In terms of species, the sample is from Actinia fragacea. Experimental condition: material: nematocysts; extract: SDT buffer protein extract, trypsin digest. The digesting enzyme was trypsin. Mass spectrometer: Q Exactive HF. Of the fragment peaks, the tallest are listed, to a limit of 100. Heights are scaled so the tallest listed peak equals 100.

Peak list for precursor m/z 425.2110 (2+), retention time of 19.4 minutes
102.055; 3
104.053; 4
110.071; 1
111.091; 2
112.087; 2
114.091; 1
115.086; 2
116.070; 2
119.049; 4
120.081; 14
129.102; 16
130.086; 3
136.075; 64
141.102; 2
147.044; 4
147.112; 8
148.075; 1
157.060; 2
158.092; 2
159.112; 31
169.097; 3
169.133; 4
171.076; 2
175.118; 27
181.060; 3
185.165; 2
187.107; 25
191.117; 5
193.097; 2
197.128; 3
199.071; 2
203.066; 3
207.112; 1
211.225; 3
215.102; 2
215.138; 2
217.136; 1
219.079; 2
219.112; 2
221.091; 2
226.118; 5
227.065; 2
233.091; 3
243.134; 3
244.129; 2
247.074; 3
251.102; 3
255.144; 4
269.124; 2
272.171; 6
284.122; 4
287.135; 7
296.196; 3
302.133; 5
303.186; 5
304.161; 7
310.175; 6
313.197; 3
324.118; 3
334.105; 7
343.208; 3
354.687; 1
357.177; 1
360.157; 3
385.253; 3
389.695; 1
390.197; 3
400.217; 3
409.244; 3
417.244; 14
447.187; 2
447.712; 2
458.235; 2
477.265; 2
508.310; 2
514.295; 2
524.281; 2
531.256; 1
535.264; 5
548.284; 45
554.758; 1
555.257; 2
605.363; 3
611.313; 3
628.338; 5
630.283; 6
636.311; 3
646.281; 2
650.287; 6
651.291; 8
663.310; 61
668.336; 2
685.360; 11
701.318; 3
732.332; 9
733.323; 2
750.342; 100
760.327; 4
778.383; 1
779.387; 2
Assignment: VSDMIER
Confidence: 99%
PTMs: none
Chemical formula: C34H60N10O13S
Monoisotopic mass: 848.4062 Da
Precursor mass error: +1.5 ppm
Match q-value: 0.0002
Neutral mass: 848.407 Da
Residues whose order the peaks leave open: none
Marked peaks: 102.055: imm. E, 104.053: imm. M, 112.087: imm. R-NH3, 158.092: y1-NH3, 159.112: a2, 169.097: b2-H2O, 175.118: y1, 187.107: b2, 203.066: int. SD, 215.138: int. IE-CO, 219.079: int. DM-CO, 243.134: int. IE, 247.074: int. DM, 284.122: b3-H2O, 287.135: y2-NH3, 302.133: b3, 304.161: y2, 334.105: int. SDM, 360.157: int. DMI, 400.217: y3-NH3, 417.244: y3, 447.187: int. SDMI, 531.256: y4-NH3, 548.284: y4, 646.281: y5-NH3, 663.310: y5, 732.332: y6-H2O, 750.342: y6